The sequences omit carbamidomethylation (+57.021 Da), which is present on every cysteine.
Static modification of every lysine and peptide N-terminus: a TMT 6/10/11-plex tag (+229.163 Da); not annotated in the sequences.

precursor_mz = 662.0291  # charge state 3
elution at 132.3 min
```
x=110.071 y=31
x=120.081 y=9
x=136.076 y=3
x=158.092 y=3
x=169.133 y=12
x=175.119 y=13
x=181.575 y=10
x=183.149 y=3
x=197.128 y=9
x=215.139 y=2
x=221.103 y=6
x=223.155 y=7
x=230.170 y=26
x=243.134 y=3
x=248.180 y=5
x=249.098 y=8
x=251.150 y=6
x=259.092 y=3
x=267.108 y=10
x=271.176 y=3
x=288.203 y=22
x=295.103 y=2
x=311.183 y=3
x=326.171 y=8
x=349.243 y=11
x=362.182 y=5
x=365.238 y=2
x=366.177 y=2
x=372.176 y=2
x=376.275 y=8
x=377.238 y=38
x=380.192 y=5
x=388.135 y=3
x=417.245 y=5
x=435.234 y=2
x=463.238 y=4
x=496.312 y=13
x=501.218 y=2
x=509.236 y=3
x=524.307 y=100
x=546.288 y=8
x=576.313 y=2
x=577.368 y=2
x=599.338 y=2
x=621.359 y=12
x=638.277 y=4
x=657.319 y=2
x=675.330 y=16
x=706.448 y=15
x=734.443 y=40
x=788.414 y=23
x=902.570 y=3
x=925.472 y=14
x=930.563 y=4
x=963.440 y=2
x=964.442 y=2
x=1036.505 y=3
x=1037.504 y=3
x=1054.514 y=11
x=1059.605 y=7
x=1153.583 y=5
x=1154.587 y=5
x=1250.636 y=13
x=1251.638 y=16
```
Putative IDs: {"FFPIPVEHLEEEIR": "99%"}
PTMs: only the fixed ones
Formula: C91[13C]4H143N20[15N]O25
Error: -0.7 ppm
Organism: Mus musculus
Measured neutral mass: 1983.065 Da
Stretches of unproven order: none
Matched peaks: 175.119 y1; 288.203 y2; 417.245 y3; 546.288 y4; 675.330 y5; 788.414 y6; 925.472 y7; 463.238 y7(2+); 1054.514 y8; 1153.583 y9; 1250.636 y10; 377.238 b1; 524.307 b2; 621.359 b3; 734.443 b4; 930.563 b6; 1059.605 b7; 158.092 y1-17; 271.176 y2-17; 657.319 y5-18; 1036.505 y8-18; 349.243 a1; 496.312 a2; 706.448 a4; 902.570 a6; 169.133 internal PV-28; 197.128 internal PV; 215.139 internal LE-28; 223.155 internal HL-28; 243.134 internal LE; 249.098 internal EH-18; 251.150 internal HL; 259.092 internal EE; 267.108 internal EH; 326.171 internal PVE; 362.182 internal EHL-18; 366.177 internal VEH; 372.176 internal LEE; 380.192 internal EHL; 388.135 internal EEE; 501.218 internal LEEE; 509.236 internal EHLE; 576.313 internal PVEHL; 110.071 imm(H); 120.081 imm(F); 230.170 tag ion; 1037.504 y8-18 iso1; 1154.587 y9 iso1; 1251.638 y10 iso1

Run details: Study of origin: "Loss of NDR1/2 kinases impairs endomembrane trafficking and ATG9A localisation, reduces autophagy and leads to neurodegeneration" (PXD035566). Derived from Mus musculus. Sample conditions: strain: C57BL/6J background; material: hippocampus; time: postnatal day 20; extract: total proteome (phospho-enrichment flow-through), high-pH reversed-phase fraction; tmt mix: 5 control and 5 Ndr1/2 double knockout hippocampi; fraction: high-pH fraction 4. Proteolysis was carried out with trypsin. The measurements used Orbitrap Eclipse as the mass spectrometer and HCD for fragmentation.